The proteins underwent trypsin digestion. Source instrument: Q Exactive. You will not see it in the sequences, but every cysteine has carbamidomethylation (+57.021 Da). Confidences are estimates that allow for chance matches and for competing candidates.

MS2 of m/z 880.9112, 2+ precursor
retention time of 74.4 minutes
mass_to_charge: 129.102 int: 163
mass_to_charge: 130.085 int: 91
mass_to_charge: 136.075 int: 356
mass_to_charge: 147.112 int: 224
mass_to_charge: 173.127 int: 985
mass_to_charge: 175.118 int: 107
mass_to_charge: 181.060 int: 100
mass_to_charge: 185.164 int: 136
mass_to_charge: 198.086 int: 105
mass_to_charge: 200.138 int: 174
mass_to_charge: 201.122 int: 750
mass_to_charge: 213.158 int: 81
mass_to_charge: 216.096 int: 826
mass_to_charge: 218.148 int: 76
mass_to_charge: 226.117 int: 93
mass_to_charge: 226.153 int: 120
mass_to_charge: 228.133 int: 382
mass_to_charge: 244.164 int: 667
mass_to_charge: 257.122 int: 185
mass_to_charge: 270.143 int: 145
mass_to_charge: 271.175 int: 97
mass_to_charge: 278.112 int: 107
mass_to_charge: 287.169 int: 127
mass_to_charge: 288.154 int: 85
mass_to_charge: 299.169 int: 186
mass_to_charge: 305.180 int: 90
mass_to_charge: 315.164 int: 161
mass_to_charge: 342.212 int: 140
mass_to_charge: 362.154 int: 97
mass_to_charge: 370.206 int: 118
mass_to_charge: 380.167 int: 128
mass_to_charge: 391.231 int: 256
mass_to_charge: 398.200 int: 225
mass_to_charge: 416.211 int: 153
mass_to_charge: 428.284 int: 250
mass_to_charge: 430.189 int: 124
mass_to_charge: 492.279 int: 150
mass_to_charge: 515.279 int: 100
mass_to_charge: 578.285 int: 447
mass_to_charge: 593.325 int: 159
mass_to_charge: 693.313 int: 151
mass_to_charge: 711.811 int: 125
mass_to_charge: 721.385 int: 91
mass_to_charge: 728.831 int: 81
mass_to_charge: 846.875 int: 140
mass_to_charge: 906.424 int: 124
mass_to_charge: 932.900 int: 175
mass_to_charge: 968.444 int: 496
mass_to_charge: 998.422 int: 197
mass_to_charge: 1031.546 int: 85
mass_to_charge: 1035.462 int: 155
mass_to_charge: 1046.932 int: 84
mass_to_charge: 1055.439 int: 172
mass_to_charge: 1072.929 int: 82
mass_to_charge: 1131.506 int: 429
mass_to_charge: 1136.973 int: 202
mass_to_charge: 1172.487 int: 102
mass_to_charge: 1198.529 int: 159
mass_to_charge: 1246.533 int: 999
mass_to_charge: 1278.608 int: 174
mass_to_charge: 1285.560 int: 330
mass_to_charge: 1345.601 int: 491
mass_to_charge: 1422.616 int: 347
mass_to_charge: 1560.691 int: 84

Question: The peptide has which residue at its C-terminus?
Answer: That is lysine (K).

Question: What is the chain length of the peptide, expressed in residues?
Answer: Its length is 15 residues.

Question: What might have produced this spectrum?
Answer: SLSQVDYSCQTTFPK
Certainty: 99%

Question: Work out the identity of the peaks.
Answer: 129.102: y1-H2O; 130.085: y1-NH3; 136.075: imm Y; 147.112: y1; 173.127: a2; 198.086: SQ-H2O internal; 201.122: b2; 216.096: SQ internal; 226.153: y2-H2O; 244.164: y2; 270.143: b3-H2O; 288.154: b3; 315.164: SQV internal; 391.231: y3; 398.200: b4-H2O; 416.211: b4; 430.189: SQVD internal; 492.279: y4; 515.279: b5; 593.325: y5; 721.385: y6; 968.444: y8; 1131.506: y9; 1246.533: y10; 1345.601: y11; 1560.691: y13
Probably mixed in: GGIAAYNMGDGNVHSYENVDGSTTGR (3+, m/z 881.39): 175.118: y1; 228.133: b3; 299.169: b4; 370.206: b5; 578.285: y6; 693.313: y7; 906.424: y9; 1035.462: y10; 1198.529: y11; 1285.560: y12; 1422.616: y13